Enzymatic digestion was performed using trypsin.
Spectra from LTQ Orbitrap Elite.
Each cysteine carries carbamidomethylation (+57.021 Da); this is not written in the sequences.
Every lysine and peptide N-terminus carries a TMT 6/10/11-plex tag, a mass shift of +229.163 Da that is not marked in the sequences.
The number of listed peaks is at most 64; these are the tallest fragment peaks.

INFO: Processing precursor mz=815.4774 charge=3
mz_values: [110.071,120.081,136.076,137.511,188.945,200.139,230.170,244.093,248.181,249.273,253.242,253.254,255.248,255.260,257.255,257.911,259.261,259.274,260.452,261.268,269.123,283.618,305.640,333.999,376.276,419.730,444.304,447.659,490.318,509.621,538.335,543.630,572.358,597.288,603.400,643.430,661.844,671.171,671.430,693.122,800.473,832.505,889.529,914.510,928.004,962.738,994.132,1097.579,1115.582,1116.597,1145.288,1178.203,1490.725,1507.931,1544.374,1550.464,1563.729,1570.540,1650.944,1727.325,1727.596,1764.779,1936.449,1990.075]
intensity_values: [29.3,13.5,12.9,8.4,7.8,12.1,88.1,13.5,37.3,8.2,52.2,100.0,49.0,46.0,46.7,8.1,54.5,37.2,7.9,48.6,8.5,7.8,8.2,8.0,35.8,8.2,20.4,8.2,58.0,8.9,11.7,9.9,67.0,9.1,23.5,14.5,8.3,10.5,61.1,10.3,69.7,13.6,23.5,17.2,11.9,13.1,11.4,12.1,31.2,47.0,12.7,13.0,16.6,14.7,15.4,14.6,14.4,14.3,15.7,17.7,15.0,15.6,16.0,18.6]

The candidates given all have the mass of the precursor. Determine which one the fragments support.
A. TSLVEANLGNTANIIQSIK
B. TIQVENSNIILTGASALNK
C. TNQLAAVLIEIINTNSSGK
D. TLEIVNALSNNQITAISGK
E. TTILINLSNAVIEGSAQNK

Best fit: B

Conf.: 99%
Annotation:
mz,ion
376.276,y1
490.318,y2
603.400,y3
832.505,y6
889.529,y7
444.304,b2
572.358,b3
671.430,b4
800.473,b5
914.510,b6
1115.582,b8
1097.579,b8-H2O
643.430,a4
230.170,whole tag